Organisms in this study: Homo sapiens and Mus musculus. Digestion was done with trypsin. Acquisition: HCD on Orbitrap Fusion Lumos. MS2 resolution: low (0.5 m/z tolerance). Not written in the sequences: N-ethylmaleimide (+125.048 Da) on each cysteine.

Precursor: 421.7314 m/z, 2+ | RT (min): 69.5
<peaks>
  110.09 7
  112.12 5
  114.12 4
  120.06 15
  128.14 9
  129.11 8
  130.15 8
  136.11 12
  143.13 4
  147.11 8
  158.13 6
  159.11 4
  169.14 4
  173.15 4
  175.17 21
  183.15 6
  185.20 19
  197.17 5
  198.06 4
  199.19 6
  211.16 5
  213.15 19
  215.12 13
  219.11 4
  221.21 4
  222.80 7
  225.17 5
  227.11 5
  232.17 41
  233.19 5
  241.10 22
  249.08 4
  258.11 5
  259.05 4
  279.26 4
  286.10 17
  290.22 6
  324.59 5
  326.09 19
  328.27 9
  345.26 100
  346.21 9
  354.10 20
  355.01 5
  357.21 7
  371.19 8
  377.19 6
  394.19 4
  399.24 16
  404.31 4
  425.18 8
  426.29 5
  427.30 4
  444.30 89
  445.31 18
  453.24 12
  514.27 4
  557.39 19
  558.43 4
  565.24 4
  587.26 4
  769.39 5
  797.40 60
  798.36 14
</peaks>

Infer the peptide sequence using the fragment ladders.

The precursor, m/z 421.7314 with charge state 2+, has neutral mass 841.448 Da.

Start at 19.018 (water plus a proton) and follow the y series from the C-terminus:
y1 175.17: +156.15 = R
y2 232.17: +57.00 = G
y3 345.26: +113.09 = L/I
y4 444.30: +99.04 = V
y5 557.39: +113.09 = L/I
Delta mass, final y ion to intact peptide (MH+): 285.07 = possibly C(+125.05) + G, or E + R, or V + W

Start at 1.007 (a proton) and follow the b series from the N-terminus:
b2 286.10: +285.09 = possibly C(+125.05) + G, or E + R, or V + W
b3 399.24: +113.14 = L/I

So far the sequence reads {285.09}LVLGR, with masses in place of the unread parts. L is written for L/I.

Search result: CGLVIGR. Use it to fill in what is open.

C(+125.05)G accounts for the 285.09 gap (calc. 285.078).
Calculated mass 841.448 Da; observed 841.448 Da.

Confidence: very strong
Peak labels: y3 = 345.26, y4 = 444.30, y2 = 232.17, y1 = 175.17, y5 = 557.39, y4+i = 445.31, b2 = 286.10, b3 = 399.24, y2-17 = 215.12, y3-17 = 328.27, a3 = 371.19, y1-17 = 158.13, a2 = 258.11, y5^2 = 279.26, y5+i = 558.43